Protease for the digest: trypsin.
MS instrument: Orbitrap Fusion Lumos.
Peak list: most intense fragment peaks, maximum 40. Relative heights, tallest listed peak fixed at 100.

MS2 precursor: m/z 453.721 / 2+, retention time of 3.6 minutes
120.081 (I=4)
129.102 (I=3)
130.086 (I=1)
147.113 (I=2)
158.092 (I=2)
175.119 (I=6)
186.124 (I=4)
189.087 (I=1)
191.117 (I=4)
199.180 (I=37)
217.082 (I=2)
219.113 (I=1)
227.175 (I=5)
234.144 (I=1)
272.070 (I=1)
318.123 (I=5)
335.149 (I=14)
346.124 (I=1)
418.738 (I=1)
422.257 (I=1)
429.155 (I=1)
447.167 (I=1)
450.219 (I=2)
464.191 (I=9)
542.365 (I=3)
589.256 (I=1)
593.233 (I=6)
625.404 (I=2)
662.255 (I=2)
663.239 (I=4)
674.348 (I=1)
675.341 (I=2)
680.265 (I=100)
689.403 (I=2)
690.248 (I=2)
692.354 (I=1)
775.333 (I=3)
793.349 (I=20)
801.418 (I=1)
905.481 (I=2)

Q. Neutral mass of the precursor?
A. Evaluating 2 × (m/z − 1.00728) gives 905.427 Da.

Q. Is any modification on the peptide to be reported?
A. Yes; carbamidomethylation on C6.

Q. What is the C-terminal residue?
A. The residue is arginine (R).

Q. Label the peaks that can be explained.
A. {"y_1+": 175.119, "y_2+": 335.149, "y_3+": 464.191, "y_4+": 593.233, "y_5+": 680.265, "y_6+": 793.349, "b_2+": 227.175, "y_1-NH3+": 158.092, "y_2-NH3+": 318.123, "y_3-NH3+": 447.167, "y_5-H2O+": 662.255, "y_5-NH3+": 663.239, "y_6-H2O+": 775.333, "a_2+": 199.180, "internal SE-CO": 189.087, "internal SE": 217.082, "internal SEE": 346.124}

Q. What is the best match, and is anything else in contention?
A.
1. IISEEC(+57.02)R (highly likely, 95%)